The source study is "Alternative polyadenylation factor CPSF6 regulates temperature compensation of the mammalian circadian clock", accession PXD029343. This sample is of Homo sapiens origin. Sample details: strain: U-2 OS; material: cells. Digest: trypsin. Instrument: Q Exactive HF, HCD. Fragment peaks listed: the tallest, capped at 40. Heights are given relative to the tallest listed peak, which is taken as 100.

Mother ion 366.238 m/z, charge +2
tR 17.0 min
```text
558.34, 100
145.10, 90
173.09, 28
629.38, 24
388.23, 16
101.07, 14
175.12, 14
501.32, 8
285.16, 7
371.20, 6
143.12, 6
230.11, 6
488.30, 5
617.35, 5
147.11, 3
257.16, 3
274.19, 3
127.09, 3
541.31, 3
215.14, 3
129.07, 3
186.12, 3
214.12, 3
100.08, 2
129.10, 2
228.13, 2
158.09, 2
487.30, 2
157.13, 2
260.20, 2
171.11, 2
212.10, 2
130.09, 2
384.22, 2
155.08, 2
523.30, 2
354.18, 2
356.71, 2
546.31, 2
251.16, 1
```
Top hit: VVTTAIK
Chance of being right: 85%
Next best: something else, 15%
Chemical formula: C33H62N8O10; Theoretical neutral mass: 730.4589 Da; Share of listed intensity explained: 2%; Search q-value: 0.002; Precursor neutral mass: 730.461 Da; Residues the ladder does not order: V1-A5
Assigned peaks: y(1) (147.11), y(2) (260.20), y(1)-H2O (129.10), y(1)-NH3 (130.09)
Further peaks fit a co-eluting peptide: TAGINVR/2 at m/z 365.72, with b(2) (173.09), y(1) (175.12), b(3) (230.11), y(2) (274.19), y(3) (388.23), y(4) (501.32), y(5) (558.34), y(6) (629.38)